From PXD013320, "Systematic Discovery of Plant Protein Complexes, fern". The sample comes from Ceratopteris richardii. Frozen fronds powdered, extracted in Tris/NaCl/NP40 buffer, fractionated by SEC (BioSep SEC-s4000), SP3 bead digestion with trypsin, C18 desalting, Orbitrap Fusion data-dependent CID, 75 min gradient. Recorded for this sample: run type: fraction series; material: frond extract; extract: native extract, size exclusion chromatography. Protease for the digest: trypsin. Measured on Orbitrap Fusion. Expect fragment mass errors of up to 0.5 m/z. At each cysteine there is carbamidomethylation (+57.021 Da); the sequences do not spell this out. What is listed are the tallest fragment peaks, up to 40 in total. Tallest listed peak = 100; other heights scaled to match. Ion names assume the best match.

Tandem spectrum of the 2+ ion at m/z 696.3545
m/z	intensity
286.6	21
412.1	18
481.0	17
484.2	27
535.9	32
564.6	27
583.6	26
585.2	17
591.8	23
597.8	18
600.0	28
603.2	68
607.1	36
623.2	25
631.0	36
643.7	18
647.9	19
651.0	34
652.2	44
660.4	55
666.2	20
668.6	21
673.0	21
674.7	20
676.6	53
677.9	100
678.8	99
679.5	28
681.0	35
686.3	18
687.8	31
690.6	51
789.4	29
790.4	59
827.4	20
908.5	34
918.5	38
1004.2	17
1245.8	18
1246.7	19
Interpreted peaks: b6-H2O at 585.2; y7 or b6 at 603.2; precursor-H2O²⁺ at 687.8; y8 at 690.6; b8 or y9 at 789.4; y10 at 918.5; b14 at 1245.8
Interpretation: GEVSTEVSSGAAGIK
Confidence: firm, 99%
Runners-up: none in contention
PTMs: none
Precursor error: +0.3 ppm
Intensity explained: 19%
Bonds covered: 3 of 14
Protein: Uncharacterized protein (KP509_37G060700, A0A8T2Q9V6)
Residues: 97-111
Precursor neutral mass: 1390.694 Da